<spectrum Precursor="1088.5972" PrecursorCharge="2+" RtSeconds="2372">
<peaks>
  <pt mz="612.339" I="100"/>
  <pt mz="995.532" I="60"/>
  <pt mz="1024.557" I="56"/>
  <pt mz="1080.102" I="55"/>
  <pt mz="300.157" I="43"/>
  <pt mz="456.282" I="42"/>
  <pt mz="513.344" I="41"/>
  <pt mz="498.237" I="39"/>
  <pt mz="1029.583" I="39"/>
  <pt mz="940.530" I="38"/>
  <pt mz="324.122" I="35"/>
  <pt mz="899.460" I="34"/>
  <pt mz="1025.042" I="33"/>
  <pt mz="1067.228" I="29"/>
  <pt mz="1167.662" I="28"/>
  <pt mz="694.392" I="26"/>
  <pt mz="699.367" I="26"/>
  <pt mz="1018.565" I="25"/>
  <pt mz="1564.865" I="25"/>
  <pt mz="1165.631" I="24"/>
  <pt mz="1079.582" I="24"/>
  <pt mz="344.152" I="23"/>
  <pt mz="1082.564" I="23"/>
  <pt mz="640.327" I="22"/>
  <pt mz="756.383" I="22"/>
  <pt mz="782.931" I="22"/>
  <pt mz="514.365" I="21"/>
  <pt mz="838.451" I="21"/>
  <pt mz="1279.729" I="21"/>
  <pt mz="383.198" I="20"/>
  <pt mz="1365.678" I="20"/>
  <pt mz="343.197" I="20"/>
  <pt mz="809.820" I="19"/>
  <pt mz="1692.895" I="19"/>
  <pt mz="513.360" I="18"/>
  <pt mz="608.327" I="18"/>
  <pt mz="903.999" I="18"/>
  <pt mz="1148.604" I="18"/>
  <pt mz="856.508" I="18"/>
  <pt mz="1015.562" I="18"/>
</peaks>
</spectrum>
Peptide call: AVEALQSQALHATSQQPLRK
Match probability: 0.90
Competing matches: -
Mods: none; Error: +1.8 ppm; Intensity explained: 41%; Bonds covered: 9 of 19; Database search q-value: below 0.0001; Protein: Septin-8 (SEPTIN8, Q92599); Position in protein: 404-423; Protein's organism: Homo sapiens; Precursor neutral mass: 2175.180 Da; Cleavage: one end was not made by the enzyme; Residues whose order the peaks leave open: A1-E3, A4-L5, Q8-L10, A12-T13, S14-Q16, P17-R19
Annotated peaks:
mz,ion
513.344,y4
856.508,y7
1165.631,y10
1564.865,y14
782.931,y14^2
1692.895,y15
300.157,b3
612.339,b6
699.367,b7
1148.604,b11
1015.562,b19^2
940.530,y8-17
838.451,y15-17^2
1079.582,prec-18^2
1080.102,prec-17^2

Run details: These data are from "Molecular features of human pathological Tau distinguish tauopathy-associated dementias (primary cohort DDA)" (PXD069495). Sample source (organism): Homo sapiens. Experimental condition: material: cerebral cortex; clinical group: Alzheimer disease; extract: sarkosyl-insoluble fraction. Proteins were proteolysed with trypsin. The instrument used was timsTOF Pro.